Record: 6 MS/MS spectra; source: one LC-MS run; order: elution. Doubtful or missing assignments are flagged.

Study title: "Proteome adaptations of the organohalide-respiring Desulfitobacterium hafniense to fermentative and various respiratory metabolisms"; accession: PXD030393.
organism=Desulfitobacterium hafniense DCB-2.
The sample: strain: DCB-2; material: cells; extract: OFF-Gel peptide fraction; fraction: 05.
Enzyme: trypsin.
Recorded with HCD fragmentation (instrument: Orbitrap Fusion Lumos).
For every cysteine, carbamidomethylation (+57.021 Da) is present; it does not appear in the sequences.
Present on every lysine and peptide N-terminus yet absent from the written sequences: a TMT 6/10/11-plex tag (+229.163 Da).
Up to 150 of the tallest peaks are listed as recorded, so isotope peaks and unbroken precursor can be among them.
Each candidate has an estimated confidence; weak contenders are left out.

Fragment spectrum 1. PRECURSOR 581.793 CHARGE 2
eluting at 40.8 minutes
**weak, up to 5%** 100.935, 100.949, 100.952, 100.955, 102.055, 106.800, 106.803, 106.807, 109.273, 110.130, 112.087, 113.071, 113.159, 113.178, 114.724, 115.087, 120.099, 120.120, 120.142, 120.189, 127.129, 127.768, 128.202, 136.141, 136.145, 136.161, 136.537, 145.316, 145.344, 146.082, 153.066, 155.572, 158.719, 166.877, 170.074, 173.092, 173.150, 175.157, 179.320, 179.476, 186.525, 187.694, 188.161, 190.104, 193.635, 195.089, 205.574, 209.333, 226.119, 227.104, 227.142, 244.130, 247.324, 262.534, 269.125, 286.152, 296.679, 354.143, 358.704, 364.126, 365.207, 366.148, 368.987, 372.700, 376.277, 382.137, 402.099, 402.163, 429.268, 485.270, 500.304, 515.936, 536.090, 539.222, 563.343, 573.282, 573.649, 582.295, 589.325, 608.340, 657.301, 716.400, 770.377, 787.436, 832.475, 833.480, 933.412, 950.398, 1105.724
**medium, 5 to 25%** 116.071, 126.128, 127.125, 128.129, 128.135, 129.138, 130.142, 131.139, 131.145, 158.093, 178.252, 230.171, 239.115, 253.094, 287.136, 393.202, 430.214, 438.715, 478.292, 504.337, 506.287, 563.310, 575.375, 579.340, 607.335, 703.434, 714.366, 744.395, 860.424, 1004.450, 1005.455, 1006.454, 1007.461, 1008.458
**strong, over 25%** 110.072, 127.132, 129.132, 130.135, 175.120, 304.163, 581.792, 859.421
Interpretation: M(diox)LTHDER
Est. probability: 0.90
Competing matches: nothing close
Explained intensity: 69%; Backbone bonds with an ion: 6 of 6
Annotation:
* 102.06 = imm(E)
* 110.07 = imm(H)
* 112.09 = imm(R-NH3)
* 126.13 = reporter
* 127.13 = reporter
* 127.13 = reporter
* 127.13 = reporter
* 128.13 = reporter
* 128.14 = reporter
* 129.13 = reporter
* 129.14 = reporter
* 130.14 = reporter
* 130.14 = reporter
* 131.14 = reporter
* 131.15 = reporter
* 158.09 = y1-NH3
* 175.12 = y1
* 230.17 = intact tag
* 239.12 = TH internal
* 253.09 = HD internal
* 286.15 = y2-H2O
* 287.14 = y2-NH3
* 304.16 = y2
* 354.14 = THD internal
* 364.13 = HDE-H2O internal
* 365.21 = a1
* 372.70 = b4++
* 382.14 = HDE internal
* 393.20 = b1
* 402.16 = y3-NH3
* 430.21 = b5++
* 478.29 = a2
* 506.29 = b2
* 539.22 = y4-NH3
* 573.28 = parent-NH3++
* 579.34 = a3
* 581.79 = parent++
* 582.30 = parent++ isotope
* 589.33 = b3-H2O
* 607.34 = b3
* 608.34 = b3 isotope
* 657.30 = y5
* 716.40 = a4
* 744.40 = b4
* 770.38 = y6
* 859.42 = b5
* 860.42 = b5 isotope

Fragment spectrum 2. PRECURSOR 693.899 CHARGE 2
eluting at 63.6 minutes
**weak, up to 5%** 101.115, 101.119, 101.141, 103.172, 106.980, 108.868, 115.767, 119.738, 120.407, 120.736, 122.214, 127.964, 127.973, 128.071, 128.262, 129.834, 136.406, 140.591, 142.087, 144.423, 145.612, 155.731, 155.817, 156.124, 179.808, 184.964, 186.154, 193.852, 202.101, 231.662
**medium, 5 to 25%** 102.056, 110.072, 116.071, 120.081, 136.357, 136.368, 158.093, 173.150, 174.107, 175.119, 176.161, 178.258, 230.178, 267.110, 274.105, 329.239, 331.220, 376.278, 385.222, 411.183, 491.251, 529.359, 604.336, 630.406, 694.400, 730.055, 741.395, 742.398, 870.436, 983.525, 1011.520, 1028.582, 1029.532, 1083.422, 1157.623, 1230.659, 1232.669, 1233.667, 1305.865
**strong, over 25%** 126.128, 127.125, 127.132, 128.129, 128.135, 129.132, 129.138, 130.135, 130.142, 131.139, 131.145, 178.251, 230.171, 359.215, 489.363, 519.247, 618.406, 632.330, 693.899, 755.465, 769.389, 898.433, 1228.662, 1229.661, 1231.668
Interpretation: ECLHELK
Est. probability: 0.99
Competing matches: nothing close
Explained intensity: 73%; Backbone bonds with an ion: 6 of 6; Cleavage: one end was not made by the enzyme
Annotation:
* 102.06 = imm(E)
* 110.07 = imm(H)
* 126.13 = reporter
* 127.13 = reporter
* 127.13 = reporter
* 128.13 = reporter
* 128.14 = reporter
* 129.13 = reporter
* 129.14 = reporter
* 130.14 = reporter
* 130.14 = reporter
* 131.14 = reporter
* 131.15 = reporter
* 230.17 = intact tag
* 267.11 = HE internal
* 331.22 = a1
* 359.22 = b1
* 376.28 = y1
* 411.18 = CLH internal
* 489.36 = y2
* 491.25 = a2
* 519.25 = b2
* 604.34 = a3
* 618.41 = y3
* 632.33 = b3
* 693.90 = parent++
* 694.40 = parent++ isotope
* 741.40 = a4
* 742.40 = a4 isotope
* 755.47 = y4
* 769.39 = b4
* 870.44 = a5
* 898.43 = b5
* 983.53 = a6
* 1011.52 = b6
* 1028.58 = y6

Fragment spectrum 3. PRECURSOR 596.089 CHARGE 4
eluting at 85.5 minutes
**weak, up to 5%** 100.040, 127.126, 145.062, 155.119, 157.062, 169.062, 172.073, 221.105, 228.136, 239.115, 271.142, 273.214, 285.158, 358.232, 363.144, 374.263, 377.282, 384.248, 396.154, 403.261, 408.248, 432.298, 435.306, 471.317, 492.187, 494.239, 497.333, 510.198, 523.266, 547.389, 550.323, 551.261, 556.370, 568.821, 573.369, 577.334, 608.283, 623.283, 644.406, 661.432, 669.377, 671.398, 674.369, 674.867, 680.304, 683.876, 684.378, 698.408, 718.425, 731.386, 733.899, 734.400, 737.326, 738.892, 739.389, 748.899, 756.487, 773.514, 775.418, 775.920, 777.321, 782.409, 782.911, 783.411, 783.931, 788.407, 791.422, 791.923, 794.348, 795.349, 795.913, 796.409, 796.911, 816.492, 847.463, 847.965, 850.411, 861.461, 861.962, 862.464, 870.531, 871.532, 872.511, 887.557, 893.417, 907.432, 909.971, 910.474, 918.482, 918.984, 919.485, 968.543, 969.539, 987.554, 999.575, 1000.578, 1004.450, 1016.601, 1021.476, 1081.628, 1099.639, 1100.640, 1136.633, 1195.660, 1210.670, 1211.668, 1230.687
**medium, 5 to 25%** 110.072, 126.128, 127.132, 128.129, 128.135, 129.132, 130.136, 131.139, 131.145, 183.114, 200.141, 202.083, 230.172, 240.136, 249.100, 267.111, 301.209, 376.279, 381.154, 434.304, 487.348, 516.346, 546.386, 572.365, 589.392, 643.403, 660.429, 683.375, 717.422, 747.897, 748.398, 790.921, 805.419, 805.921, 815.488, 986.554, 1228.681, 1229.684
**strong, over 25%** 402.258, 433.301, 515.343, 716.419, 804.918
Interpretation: no peptide assigned

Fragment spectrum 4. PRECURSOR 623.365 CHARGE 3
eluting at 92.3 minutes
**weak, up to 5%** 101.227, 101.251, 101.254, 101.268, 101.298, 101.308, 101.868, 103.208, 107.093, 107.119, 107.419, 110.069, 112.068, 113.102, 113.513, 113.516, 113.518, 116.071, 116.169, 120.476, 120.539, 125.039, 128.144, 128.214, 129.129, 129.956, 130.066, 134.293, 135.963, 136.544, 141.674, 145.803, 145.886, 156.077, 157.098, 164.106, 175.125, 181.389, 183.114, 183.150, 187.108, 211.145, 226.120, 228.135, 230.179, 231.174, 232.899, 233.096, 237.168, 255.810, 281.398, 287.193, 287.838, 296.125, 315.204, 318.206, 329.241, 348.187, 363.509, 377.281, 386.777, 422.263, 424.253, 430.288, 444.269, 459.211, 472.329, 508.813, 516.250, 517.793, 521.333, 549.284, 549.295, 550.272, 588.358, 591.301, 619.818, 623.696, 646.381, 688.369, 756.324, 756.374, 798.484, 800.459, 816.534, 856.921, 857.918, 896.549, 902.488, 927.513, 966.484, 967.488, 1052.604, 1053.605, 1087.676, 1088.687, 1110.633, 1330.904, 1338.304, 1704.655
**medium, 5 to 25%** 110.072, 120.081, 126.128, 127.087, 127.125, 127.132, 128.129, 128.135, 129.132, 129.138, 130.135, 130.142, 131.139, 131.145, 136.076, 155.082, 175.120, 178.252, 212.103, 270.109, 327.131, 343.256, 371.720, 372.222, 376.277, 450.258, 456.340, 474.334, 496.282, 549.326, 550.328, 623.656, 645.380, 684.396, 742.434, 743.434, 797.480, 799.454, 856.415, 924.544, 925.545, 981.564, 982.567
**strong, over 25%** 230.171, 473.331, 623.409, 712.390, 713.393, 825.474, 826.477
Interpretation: GYVYLVGAGPGEPK selected as M+3
Est. probability: 0.99
Competing matches: nothing close
Explained intensity: 64%; Backbone bonds with an ion: 10 of 13
Annotation:
* 126.13 = reporter
* 127.09 = GP-CO internal
* 127.13 = reporter
* 127.13 = reporter
* 128.13 = reporter
* 128.14 = reporter
* 129.13 = reporter
* 129.13 = reporter
* 129.14 = reporter
* 130.14 = reporter
* 130.14 = reporter
* 131.14 = reporter
* 131.15 = reporter
* 136.08 = imm(Y)
* 155.08 = GP internal
* 157.10 = VG internal
* 212.10 = GPG internal
* 226.12 = AGP internal
* 228.14 = VGA internal
* 230.17 = intact tag
* 231.17 = intact tag isotope
* 237.17 = y2++
* 287.19 = b1
* 376.28 = y1
* 377.28 = y1 isotope
* 422.26 = a2
* 450.26 = b2
* 473.33 = y2
* 474.33 = y2 isotope
* 521.33 = a3
* 549.33 = b3
* 550.33 = b3 isotope
* 684.40 = a4
* 712.39 = b4
* 713.39 = b4 isotope
* 797.48 = a5
* 798.48 = a5 isotope
* 825.47 = b5
* 826.48 = b5 isotope
* 896.55 = a6
* 924.54 = b6
* 925.55 = b6 isotope
* 981.56 = b7
* 982.57 = b7 isotope
* 1052.60 = b8
* 1053.61 = b8 isotope

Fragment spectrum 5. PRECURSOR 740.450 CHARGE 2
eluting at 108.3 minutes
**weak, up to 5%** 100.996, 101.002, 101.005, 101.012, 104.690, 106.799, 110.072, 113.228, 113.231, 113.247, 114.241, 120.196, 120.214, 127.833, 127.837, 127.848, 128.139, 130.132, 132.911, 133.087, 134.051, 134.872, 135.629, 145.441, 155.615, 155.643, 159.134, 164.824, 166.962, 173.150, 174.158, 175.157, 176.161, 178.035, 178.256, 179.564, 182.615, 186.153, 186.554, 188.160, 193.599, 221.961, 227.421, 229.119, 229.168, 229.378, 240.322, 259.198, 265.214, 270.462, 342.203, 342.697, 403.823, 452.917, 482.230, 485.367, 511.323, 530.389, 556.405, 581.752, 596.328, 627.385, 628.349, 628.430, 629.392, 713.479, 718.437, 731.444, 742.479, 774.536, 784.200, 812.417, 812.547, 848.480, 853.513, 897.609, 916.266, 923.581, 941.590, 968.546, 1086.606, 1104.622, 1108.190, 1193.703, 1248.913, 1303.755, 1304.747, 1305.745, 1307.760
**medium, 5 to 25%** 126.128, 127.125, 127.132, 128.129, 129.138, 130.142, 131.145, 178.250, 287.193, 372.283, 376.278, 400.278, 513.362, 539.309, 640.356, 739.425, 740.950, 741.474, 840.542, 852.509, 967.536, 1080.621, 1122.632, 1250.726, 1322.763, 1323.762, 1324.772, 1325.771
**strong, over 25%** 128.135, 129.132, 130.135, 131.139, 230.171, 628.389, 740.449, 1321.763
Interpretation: GIIDLVTM(diox)K
Est. probability: 0.90
Competing matches: nothing close
Explained intensity: 76%; Backbone bonds with an ion: 7 of 8
Annotation:
* 126.13 = reporter
* 127.13 = reporter
* 127.13 = reporter
* 128.13 = reporter
* 128.14 = reporter
* 128.14 = reporter
* 129.13 = reporter
* 129.14 = reporter
* 130.13 = reporter
* 130.14 = reporter
* 130.14 = reporter
* 131.14 = reporter
* 131.15 = reporter
* 229.12 = ID internal
* 230.17 = intact tag
* 259.20 = a1
* 287.19 = b1
* 342.20 = IID internal
* 372.28 = a2
* 376.28 = y1
* 400.28 = b2
* 485.37 = a3
* 513.36 = b3
* 539.31 = y2
* 628.39 = b4
* 629.39 = b4 isotope
* 640.36 = y3
* 731.44 = parent-H2O++
* 740.45 = parent++
* 740.95 = parent++ isotope
* 812.55 = a6
* 840.54 = b6
* 852.51 = y5
* 853.51 = y5 isotope
* 923.58 = b7-H2O
* 941.59 = b7
* 967.54 = y6
* 968.55 = y6 isotope
* 1080.62 = y7
* 1086.61 = b8-H2O
* 1104.62 = b8
* 1193.70 = y8

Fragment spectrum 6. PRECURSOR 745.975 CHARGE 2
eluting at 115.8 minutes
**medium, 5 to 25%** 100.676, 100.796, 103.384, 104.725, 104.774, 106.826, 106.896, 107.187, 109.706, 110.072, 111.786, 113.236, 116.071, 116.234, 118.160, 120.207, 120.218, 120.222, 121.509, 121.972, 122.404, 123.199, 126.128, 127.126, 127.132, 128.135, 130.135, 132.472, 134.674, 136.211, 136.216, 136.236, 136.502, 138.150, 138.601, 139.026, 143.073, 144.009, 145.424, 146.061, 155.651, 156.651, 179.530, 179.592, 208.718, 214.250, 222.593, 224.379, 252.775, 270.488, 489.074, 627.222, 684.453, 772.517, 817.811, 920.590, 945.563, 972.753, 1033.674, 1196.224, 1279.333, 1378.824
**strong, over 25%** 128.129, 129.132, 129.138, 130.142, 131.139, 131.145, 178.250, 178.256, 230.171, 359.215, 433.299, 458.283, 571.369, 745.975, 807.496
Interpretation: EVILAW(kyn)IGK
Est. probability: 0.90
Competing matches: nothing close
Explained intensity: 50%; Backbone bonds with an ion: 6 of 8
Annotation:
* 126.13 = reporter
* 127.13 = reporter
* 127.13 = reporter
* 128.13 = reporter
* 128.14 = reporter
* 129.13 = reporter
* 129.14 = reporter
* 130.14 = reporter
* 130.14 = reporter
* 131.14 = reporter
* 131.15 = reporter
* 230.17 = intact tag
* 359.22 = b1
* 433.30 = y2
* 458.28 = b2
* 571.37 = b3
* 684.45 = b4
* 745.98 = parent++
* 807.50 = y5
* 920.59 = y6
* 945.56 = b6
* 1033.67 = y7